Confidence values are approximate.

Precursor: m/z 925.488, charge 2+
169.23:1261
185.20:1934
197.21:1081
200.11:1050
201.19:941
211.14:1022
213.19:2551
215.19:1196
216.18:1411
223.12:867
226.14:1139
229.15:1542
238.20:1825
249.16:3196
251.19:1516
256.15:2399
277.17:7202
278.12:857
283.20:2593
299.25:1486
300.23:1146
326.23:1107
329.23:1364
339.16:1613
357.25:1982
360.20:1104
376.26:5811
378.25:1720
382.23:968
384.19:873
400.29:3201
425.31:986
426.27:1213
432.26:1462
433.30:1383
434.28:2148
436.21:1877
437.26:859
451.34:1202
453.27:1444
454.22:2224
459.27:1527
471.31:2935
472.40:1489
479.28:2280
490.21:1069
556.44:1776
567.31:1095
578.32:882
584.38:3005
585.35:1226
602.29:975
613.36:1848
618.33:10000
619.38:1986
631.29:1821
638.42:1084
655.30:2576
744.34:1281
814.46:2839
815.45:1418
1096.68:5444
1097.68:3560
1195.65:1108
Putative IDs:
  PSATNIAVPGQPVPSATDK: 99%
Intensity explained: 45% | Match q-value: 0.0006 | Source protein: Probable ATP-dependent RNA helicase DDX46 (727008, A0A7M7G045) | Protein positions: 829-847 | Protein's organism: Apis mellifera | Order not fixed by the main ion series: P1-S2, P9-Q11, P12-V13, P14-S15, A16-K19
Peak annotations:
y6: 618.33
y11: 1096.68
y11 iso1: 1097.68
b6: 584.38
b5: 471.31
y8: 814.46
b7: 655.30
b3: 256.15
b5-NH3: 454.22
y4: 434.28
y6 iso1: 619.38
b4: 357.25
b2: 185.20
b3-H2O: 238.20
a6: 556.44
b4-H2O: 339.16
b5-H2O: 453.27
y8 iso1: 815.45
a4: 329.23
b6 iso1: 585.35
y12: 1195.65
b6-NH3: 567.31
b7-NH3: 638.42

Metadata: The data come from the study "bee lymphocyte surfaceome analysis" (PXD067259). Organism(s): Apis mellifera. Sample details: material: hemocytes; extract: cell-surface tryptic shaving peptides. Digestion was done with trypsin. Instrument = Orbitrap Exploris 240; fragmentation = HCD. Fragment tolerance: 0.5 m/z.